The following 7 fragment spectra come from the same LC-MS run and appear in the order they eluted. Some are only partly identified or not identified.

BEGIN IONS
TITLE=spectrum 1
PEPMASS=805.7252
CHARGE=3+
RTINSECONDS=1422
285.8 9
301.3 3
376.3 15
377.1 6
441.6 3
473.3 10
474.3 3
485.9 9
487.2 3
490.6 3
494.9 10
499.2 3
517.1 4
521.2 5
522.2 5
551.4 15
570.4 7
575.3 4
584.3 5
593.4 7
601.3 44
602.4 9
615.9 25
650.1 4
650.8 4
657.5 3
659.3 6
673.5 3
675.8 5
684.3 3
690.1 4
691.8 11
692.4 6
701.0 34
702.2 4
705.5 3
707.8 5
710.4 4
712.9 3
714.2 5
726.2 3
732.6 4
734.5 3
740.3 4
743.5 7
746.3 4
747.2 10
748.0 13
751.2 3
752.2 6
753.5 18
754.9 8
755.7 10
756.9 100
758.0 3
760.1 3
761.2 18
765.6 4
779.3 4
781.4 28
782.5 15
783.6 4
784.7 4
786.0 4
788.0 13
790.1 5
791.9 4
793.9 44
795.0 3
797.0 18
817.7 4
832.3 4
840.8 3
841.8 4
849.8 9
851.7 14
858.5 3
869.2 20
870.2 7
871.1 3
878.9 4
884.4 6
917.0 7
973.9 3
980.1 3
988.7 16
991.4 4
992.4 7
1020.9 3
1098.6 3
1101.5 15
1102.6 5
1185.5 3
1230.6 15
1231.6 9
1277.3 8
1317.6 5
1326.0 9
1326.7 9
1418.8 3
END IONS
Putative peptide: (+229.16)-AESPESSAIESTQST(+79.97)PQK(+229.16)
P(correct): 0.85
Not ruled out: (+229.16)-AESPESSAIESTQS(+79.97)TPQK(+229.16) (0.15)
The fragments leave the site open.
Modified residues: a TMT 6/10/11-plex tag on the N-terminus, phosphorylation on T15 and a TMT 6/10/11-plex tag on K18
Chemical formula: C92[13C]8H166N23[15N]2O41P
Cleavages seen: 8 of 17
Fragment matches (best match): 376.3: y1 | 494.9: b8^2+ | 551.4: b9^2+ | 601.3: y3 | 602.4: y3 isotope | 615.9: b10^2+ | 659.3: b11^2+ | 684.3: y4-H3PO4 | 701.0: y11-H3PO4^2+ or b12-H2O^2+ | 788.0: y13-H3PO4^2+ | 869.2: y5 | 870.2: y5 isotope | 1101.5: b9 | 1102.6: b9 isotope | 1185.5: y8 | 1230.6: b10 | 1231.6: b10 isotope | 1317.6: b11 | 1418.8: b12

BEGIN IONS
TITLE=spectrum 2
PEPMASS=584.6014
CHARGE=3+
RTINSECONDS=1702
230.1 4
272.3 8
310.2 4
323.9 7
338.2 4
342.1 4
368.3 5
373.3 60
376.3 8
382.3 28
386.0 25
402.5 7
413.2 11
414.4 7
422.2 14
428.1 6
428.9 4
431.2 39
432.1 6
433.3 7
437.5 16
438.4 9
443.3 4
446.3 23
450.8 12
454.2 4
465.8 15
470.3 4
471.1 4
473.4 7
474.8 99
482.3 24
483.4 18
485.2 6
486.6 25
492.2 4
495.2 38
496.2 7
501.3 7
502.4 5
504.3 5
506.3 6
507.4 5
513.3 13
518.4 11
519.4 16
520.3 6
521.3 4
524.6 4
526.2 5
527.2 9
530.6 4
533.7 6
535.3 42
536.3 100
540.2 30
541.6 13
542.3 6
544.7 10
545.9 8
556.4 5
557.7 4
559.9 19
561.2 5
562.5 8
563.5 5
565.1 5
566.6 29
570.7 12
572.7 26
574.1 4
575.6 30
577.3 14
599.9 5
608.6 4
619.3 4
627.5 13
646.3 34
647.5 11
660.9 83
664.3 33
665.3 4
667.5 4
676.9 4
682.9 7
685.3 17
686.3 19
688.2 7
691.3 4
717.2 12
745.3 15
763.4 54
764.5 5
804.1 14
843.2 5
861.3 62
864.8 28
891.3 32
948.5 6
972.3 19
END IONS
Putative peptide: (+229.16)-YIASVQGST(+79.97)PS(+79.97)PR
P(correct): 0.98
Modified residues: a TMT 6/10/11-plex tag on the N-terminus, phosphorylation on T9 and phosphorylation on S11
Chemical formula: C67[13C]4H117N18[15N]O28P2
Cleavages seen: 9 of 12
Fragment matches: 272.3: y2 | 382.3: y7-H3PO4^2+ or b5^2+ | 422.2: y7-H2O^2+ or y3-NH3 | 431.2: y7^2+ | 446.3: b6^2+ or y8-H3PO4^2+ | 465.8: b7-H2O^2+ | 474.8: b7^2+ | 495.2: y8^2+ | 506.3: b2 | 518.4: b8^2+ | 536.3: y4 | 544.7: y9^2+ | 559.9: b9-H3PO4^2+ | 577.3: b3 | 619.3: y5-H3PO4 | 664.3: b4 | 665.3: b4 isotope | 717.2: y5 | 763.4: b5 | 764.5: b5 isotope | 804.1: y6 | 861.3: y7 | 891.3: b6 or y8-H3PO4 | 948.5: b7 | 972.3: y8-NH3

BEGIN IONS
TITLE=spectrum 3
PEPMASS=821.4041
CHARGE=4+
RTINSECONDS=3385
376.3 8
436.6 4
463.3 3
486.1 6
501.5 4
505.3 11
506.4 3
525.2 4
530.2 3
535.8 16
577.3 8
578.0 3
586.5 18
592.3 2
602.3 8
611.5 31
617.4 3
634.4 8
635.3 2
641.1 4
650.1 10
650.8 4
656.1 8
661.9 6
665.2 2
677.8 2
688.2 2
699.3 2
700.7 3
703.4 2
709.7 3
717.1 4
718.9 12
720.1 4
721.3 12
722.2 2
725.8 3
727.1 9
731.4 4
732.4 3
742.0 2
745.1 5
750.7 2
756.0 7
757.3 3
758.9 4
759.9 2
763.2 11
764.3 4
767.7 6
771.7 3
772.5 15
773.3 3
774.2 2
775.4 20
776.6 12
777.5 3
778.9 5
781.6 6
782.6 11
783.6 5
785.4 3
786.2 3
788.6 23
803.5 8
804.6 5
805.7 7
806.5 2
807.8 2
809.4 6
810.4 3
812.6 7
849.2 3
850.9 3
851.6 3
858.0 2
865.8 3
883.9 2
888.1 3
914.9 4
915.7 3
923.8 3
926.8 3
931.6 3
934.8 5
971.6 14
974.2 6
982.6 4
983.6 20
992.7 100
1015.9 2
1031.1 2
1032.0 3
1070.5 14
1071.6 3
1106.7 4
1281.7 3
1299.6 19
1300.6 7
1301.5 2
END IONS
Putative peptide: (+229.16)-TEVSEPVVTQPS(+79.97)PSVSQPSTSQSEEK(+229.16)
P(correct): 0.25
Not ruled out: (+229.16)-TEVSEPVVTQPSPSVS(+79.97)QPSTSQSEEK(+229.16) (0.25); (+229.16)-TEVSEPVVTQPSPSVSQPS(+79.97)TSQSEEK(+229.16) (0.10); (+229.16)-TEVSEPVVTQPSPSVSQPSTS(+79.97)QSEEK(+229.16) (0.10)
The fragments leave the site open.
Fragment matches (best match): 376.3: y1 | 505.3: y2 | 506.4: y2 isotope | 535.8: b8^2+ | 586.5: b9^2+ | 611.5: y9^2+ | 634.4: y3 | 635.3: y3 isotope | 718.9: y11^2+ | 721.3: y4 | 722.2: y4 isotope | 775.4: b5 | 971.6: b7 | 983.6: y16-H2O^2+ | 992.7: y16^2+ | 1070.5: b8 | 1071.6: b8 isotope | 1299.6: b10 | 1300.6: b10 isotope

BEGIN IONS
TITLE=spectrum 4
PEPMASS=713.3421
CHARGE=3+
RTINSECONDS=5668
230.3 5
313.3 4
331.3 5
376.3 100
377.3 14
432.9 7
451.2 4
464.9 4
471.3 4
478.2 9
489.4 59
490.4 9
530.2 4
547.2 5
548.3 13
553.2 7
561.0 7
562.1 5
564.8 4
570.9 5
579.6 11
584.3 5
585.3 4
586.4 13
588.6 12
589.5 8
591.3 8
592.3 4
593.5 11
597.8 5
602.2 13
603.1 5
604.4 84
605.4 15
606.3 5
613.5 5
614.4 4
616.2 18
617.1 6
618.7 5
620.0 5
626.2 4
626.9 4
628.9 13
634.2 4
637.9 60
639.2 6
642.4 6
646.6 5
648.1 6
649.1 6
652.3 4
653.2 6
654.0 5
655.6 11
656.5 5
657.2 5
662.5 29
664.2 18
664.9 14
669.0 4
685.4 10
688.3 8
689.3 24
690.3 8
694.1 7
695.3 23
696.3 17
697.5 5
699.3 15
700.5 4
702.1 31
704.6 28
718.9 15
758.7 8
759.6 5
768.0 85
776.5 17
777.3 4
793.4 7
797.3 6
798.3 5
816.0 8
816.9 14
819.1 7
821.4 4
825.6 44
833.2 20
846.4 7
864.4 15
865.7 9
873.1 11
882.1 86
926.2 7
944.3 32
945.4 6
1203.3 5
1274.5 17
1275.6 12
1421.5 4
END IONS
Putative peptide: (+229.16)-S(+79.97)MGETESGDAFLDLK(+229.16)
P(correct): 0.98
Modified residues: a TMT 6/10/11-plex tag on the N-terminus, phosphorylation on S1 and a TMT 6/10/11-plex tag on K15
Chemical formula: C83[13C]8H147N18[15N]2O34PS
Cleavages seen: 7 of 14
Fragment matches: 376.3: y1 | 377.3: y1 isotope | 471.3: y2-H2O | 489.4: y2 | 490.4: y2 isotope | 553.2: b9-H3PO4^2+ | 586.4: y3-H2O | 597.8: y9^2+ | 602.2: b9^2+ | 604.4: y3 | 605.4: y3 isotope | 616.2: b4-H3PO4 | 617.1: b4-H3PO4 isotope | 628.9: b10-H2O^2+ | 637.9: b10^2+ | 662.5: y10^2+ or b11-H3PO4^2+ | 702.1: b11-H2O^2+ | 718.9: b12-H3PO4^2+ | 768.0: b12^2+ | 776.5: b13-H3PO4^2+ | 825.6: b13^2+ | 833.2: b14-H3PO4^2+ | 846.4: b6-H3PO4 | 864.4: y5 | 873.1: b14-H2O^2+ | 882.1: b14^2+ | 944.3: b6 | 945.4: b6 isotope | 1274.5: b10 | 1275.6: b10 isotope | 1421.5: b11

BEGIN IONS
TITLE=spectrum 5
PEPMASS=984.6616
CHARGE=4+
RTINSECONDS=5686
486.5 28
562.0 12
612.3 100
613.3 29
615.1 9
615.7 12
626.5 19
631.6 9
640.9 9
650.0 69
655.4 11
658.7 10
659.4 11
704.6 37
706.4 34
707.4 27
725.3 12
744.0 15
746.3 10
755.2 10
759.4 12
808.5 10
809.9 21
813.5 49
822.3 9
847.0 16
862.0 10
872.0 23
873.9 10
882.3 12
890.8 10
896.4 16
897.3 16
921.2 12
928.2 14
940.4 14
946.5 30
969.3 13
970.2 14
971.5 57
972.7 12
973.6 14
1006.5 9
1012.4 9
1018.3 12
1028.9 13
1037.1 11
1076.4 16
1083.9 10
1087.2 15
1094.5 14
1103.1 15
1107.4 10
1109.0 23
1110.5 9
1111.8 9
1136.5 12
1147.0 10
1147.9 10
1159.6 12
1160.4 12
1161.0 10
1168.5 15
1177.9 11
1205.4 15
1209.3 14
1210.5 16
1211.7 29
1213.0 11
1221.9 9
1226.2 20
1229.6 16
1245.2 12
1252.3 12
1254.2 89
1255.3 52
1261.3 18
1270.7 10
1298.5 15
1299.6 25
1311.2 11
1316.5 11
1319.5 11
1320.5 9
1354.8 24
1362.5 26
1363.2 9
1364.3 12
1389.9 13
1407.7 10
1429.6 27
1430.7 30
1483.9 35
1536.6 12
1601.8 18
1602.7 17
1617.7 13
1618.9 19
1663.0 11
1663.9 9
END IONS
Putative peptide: (+229.16)-FFNSSGSSDASIGDPS(+79.97)QSDDPDDPDDPDFPGSPVR
P(correct): 0.45
Not ruled out: (+229.16)-FFNSSGSSDASIGDPSQS(+79.97)DDPDDPDDPDFPGSPVR (0.40)
The fragments leave the site open.
Fragment matches (best match): 612.3: y6 | 613.3: y6 isotope | 650.0: y12^2+ | 725.3: b4 | 759.4: y7 | 813.5: y15^2+ | 971.5: y9 | 972.7: y9 isotope | 1213.0: b22-H3PO4^2+ | 1229.6: b10 | 1254.2: y23^2+ | 1270.7: b23-H3PO4^2+ | 1298.5: y12 | 1299.6: b11-NH3 | 1316.5: b11 | 1319.5: b23^2+ or b24-H3PO4^2+ | 1429.6: b12 | 1601.8: b14 | 1602.7: b14 isotope

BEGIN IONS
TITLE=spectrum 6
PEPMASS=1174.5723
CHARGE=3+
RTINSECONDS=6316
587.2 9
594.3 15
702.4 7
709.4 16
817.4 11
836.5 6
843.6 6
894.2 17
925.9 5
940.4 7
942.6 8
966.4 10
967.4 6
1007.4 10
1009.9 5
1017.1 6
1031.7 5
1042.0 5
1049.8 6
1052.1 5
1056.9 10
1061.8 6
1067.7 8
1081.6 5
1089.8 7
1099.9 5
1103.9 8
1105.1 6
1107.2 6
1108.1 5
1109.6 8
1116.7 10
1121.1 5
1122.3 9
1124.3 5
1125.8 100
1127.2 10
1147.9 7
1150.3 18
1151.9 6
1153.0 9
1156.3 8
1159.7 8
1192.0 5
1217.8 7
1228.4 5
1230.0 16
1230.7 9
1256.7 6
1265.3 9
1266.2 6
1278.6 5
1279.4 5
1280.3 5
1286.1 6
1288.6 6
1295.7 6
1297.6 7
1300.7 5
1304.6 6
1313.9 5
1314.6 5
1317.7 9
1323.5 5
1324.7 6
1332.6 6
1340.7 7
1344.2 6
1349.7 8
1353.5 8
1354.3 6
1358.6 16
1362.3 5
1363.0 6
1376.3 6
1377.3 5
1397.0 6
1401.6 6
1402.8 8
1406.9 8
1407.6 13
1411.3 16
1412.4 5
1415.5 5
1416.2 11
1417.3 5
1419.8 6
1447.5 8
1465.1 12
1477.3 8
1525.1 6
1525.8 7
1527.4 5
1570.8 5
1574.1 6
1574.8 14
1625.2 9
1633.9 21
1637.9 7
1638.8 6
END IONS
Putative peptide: (+229.16)-ELDDDVTES(+79.97)VK(+229.16)DLLSNEDAADDAFK(+229.16)
P(correct): 0.50
Not ruled out: (+229.16)-ELDDDVT(+79.97)ESVK(+229.16)DLLSNEDAADDAFK(+229.16) (0.45)
The fragments leave the site open.
Fragment matches (best match): 587.2: b3 | 594.3: y3 | 702.4: b4 | 709.4: y4 | 817.4: b5 | 836.5: b11-H3PO4^2+ | 894.2: b12-H3PO4^2+ | 966.4: y7 | 967.4: y7 isotope | 1081.6: y8 | 1105.1: y16^2+ | 1230.0: b18-H3PO4^2+ | 1265.3: b19-H3PO4^2+ | 1278.6: b18^2+ | 1300.7: b20-H3PO4^2+ | 1349.7: b20^2+ | 1353.5: y20^2+ | 1358.6: b21-H3PO4^2+ | 1407.6: b21^2+ | 1465.1: b22^2+ | 1637.9: y13 | 1638.8: y13 isotope

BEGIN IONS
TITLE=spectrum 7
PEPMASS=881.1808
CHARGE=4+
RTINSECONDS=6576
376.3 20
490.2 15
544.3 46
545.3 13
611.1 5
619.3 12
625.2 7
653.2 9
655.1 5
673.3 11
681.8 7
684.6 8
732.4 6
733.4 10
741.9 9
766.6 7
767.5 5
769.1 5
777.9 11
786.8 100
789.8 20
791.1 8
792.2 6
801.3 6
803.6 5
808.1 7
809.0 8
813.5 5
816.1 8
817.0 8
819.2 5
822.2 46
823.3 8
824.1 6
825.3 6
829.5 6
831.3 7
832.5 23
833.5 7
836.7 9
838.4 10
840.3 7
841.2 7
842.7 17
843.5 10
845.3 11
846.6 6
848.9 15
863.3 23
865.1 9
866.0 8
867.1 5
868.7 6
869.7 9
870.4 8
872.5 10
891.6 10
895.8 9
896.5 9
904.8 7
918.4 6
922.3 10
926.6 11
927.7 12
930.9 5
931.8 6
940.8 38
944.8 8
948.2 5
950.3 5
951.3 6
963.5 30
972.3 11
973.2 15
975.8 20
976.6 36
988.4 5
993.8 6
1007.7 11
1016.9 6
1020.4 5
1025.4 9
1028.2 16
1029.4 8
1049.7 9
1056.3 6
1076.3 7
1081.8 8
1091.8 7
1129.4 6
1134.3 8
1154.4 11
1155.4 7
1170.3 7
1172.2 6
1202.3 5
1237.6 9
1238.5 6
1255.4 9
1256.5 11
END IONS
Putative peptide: (+42.01)-SDK(+229.16)DDIET(+79.97)PLLTEAAPILEDGNC(+57.02)EPAK(+229.16)
P(correct): 0.65
Not ruled out: (+42.01)-S(+79.97)DK(+229.16)DDIETPLLTEAAPILEDGNC(+57.02)EPAK(+229.16) (0.30)
The fragments leave the site open.
Fragment matches (best match): 376.3: y1 | 544.3: y3 | 545.3: y3 isotope | 673.3: y4 | 733.4: b10^2+ | 786.8: y12^2+ | 789.8: b11^2+ | 822.2: y13^2+ | 832.5: b5 | 891.6: b14-H3PO4^2+ | 922.3: y15^2+ | 940.8: b14^2+ | 963.5: y16-H2O^2+ | 975.8: b16-H3PO4^2+ or b15^2+ | 1134.3: y19^2+ | 1255.4: b8

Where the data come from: The origin of the sample is Homo sapiens. Conditions of this sample: strain: HEK293T; material: cells; extract: phosphopeptide enrichment (Fe-NTA); fraction: 4. For digestion, trypsin was used. For these measurements the instrument was Orbitrap Fusion Lumos and fragmentation was done by CID. Fragments were measured at unit resolution, so match them within 0.5 m/z.